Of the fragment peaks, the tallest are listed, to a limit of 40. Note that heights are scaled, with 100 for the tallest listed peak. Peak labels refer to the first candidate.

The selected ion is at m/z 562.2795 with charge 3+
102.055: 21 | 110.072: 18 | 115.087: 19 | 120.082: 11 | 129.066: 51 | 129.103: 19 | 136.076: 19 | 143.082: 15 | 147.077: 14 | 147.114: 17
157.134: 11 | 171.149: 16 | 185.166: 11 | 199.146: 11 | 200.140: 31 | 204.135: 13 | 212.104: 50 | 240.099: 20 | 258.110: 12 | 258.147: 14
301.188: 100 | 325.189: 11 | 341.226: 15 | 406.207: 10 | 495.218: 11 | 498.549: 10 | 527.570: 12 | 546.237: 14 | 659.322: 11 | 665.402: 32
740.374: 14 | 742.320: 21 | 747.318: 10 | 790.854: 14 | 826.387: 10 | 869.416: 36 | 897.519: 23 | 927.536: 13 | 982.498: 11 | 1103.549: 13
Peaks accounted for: 147.11 y1 +K | 546.24 y4 +HM(+15.99)D | 659.32 y5 +L | 1103.55 y9 | 258.11 b2 +EQ | 129.10 y1-H2O | 240.10 b2-H2O | 102.06 a1 | 110.07 imm(H)
Leading candidate: EQPNITTEILHM(+15.99)DK
Estimated probability: 90%
Modified residues: oxidation on M12 | Chemical formula: C71H117N19O26S | Explained intensity: 18% | Precursor neutral mass: 1683.817 Da | Order not shown by the fragments: E1-Q2, P3-I5, T6-I9, H11-D13

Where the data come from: The sample was obtained from Saccharomyces cerevisiae. Recorded for this sample: material: mitochondria; genotype: wild type; method: Orbitrap Exploris 480, DDA positive mode. Proteins were cut into peptides with trypsin. Ion dissociation was performed by HCD.